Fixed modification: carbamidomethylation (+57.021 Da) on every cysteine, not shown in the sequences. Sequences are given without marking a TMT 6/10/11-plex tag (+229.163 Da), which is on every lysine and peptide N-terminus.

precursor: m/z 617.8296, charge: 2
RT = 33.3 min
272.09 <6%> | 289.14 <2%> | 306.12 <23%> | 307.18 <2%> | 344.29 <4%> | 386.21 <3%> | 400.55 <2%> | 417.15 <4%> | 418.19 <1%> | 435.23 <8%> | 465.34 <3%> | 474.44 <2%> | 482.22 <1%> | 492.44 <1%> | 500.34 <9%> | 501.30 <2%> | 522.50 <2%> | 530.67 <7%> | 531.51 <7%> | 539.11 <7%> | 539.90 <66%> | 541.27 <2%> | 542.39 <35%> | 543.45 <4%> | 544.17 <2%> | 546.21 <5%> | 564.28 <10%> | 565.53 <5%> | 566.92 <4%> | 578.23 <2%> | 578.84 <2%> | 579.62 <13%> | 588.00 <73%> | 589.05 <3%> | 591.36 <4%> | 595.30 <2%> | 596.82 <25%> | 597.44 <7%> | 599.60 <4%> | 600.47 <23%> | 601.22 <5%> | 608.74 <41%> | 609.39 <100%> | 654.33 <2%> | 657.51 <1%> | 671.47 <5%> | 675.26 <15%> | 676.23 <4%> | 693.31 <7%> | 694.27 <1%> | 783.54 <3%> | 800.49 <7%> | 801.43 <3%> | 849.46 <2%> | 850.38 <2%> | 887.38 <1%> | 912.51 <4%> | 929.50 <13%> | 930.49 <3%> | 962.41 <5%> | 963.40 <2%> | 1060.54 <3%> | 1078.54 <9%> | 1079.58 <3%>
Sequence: RREEEMR
Probability: 0.99
Competing matches: none
PTMs: only the fixed ones; Molecular formula: C46[13C]4H88N17[15N]O16S; Precursor mass error: -0.4 ppm; From protein: Non-POU domain-containing octamer-binding protein (NONO, Q15233); Protein positions: 350-356; Taxon: Homo sapiens; Order taken from the database: none
Assignments: 306.12 is y2; 386.21 is b1; 417.15 is y3-H2O; 435.23 is y3; 542.39 is b2; 543.45 is b2 iso1; 546.21 is y4-H2O; 564.28 is y4; 608.74 is parent-H2O^2; 671.47 is b3; 675.26 is y5-H2O; 693.31 is y5; 694.27 is y5 iso1; 783.54 is b4-NH3; 800.49 is b4; 801.43 is b4 iso1; 849.46 is y6; 912.51 is b5-NH3; 929.50 is b5; 930.49 is b5 iso1; 1060.54 is b6

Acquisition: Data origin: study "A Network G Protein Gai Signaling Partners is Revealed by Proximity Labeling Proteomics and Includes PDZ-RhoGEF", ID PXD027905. The sample originates from Homo sapiens. enzyme=trypsin. Spectra from Orbitrap Fusion, fragmentation method CID. MS2 resolution: low (0.5 m/z tolerance).